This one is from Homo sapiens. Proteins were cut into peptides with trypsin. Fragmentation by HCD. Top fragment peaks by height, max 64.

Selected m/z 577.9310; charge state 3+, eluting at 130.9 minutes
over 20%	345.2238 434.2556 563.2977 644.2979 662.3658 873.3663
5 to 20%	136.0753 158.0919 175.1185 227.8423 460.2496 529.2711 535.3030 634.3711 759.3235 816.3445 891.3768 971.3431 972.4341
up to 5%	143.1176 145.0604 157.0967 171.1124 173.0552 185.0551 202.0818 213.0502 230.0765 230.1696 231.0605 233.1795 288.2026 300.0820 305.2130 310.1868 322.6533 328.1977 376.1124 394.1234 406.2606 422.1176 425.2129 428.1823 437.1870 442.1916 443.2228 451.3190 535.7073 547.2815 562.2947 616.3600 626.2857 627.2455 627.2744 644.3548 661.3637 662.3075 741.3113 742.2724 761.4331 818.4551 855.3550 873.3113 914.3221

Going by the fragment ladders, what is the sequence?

The precursor ion at m/z 577.9310 carries charge 3+, so its neutral mass is 1730.771 Da.

y series | from C-terminus | start H2O + H+ (19.018):
y1 175.1185: +156.1007 = R
y2 288.2026: +113.0841 = L/I
y3 345.2238: +57.0212 = G
y4 460.2496: +115.0258 = D
y5 627.2455: +166.9959 = S(+79.97)
y6 742.2724: +115.0269 = D
y8 914.3221: +172.0497 = a gap (could be D + G, in either order)
y9 971.3431: +57.0210 = G
Intact peptide (MH+) less the final y ion: 760.44 = a gap, left open

b ions: N-terminus first, starting mass one proton (1.007):
b1 434.2556: +433.2483 = E with the terminal +304.21
b2 563.2977: +129.0421 = E
b3 662.3658: +99.0681 = V
b4 761.4331: +99.0673 = V
b5 818.4551: +57.0220 = G

Putting the steps together: (tmtpro)-EEVVG(172.0497 Da)DS(ph)DGLR. This is not a full sequence. I and L are not distinguished.

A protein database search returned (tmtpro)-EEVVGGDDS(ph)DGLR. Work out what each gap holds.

GD accounts for the 172.0497 gap (calc. 172.048).
Calculated mass 1730.768 Da; observed 1730.771 Da.

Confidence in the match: firm
Interpreted peaks:
563.2977  b2
662.3658  b3
873.3663  y9-H3PO4
345.2238  y3
434.2556  b1
644.2979  y6-H3PO4
175.1185  y1
535.3030  a2
634.3711  a3
529.2711  y5-H3PO4
816.3445  y8-H3PO4
971.3431  y9
158.0919  y1-NH3
972.4341  y10-H3PO4
460.2496  y4
759.3235  y7-H3PO4
761.4331  b4
157.0967  internal VG
305.2130  whole tag
406.2606  a1
231.0605  internal DD
288.2026  y2
230.0765  internal GGD
143.1176  internal GL-CO
173.0552  internal GD
914.3221  y8
171.1124  internal GL
322.6533  y6-H3PO4^2
145.0604  internal GD-CO
627.2455  y5
742.2724  y6
644.3548  b3-H2O
328.1977  y3-NH3
443.2228  y4-NH3
437.1870  y9-H3PO4^2
818.4551  b5
535.7073  y10^2